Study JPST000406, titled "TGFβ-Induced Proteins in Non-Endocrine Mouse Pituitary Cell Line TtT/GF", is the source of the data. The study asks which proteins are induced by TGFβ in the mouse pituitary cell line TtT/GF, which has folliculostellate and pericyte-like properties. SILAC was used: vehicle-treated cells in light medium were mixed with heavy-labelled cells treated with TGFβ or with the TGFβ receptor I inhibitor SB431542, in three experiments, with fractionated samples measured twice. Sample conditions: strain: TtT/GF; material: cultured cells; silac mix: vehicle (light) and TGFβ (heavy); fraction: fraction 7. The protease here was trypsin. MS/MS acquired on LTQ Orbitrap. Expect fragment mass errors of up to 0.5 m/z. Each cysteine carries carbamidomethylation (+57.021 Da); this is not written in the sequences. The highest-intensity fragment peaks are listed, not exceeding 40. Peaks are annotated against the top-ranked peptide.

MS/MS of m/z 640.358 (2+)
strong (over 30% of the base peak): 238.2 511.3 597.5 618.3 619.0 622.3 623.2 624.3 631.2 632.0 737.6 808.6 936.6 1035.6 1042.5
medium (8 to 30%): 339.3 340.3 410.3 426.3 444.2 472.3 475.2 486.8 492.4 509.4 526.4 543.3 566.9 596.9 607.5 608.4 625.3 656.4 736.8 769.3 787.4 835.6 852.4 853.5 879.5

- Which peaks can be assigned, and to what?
  238.2: y(2) +GR(+6.02) | 410.3: y(4) +GD | 511.3: y(5) +T | 624.3: y(6) +L | 737.6: y(7) +L | 808.6: y(8) +A | 879.5: y(9) +A | 936.6: y(10) +G | 1035.6: y(11) +V | 566.9: y(12)++ +P | 472.3: b(5) | 543.3: b(6) +A | 656.4: b(7) +L | 769.3: b(8) +L | 1042.5: b(11) +TGD | 444.2: a(5) | 631.2: prec-H2O++ | 625.3: y(6) isotope

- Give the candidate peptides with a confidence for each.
  FPVGAALLTGDGR(+6.02) (confidence 99%)

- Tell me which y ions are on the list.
  y2, y4, y5, y6, y7, y8, y9, y10, y11 and y12.

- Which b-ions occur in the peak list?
  b5, b6, b7, b8 and b11.

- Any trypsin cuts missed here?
  Zero missed sites.

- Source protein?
  Cytidine deaminase (Cda, P56389), residues 36 to 48.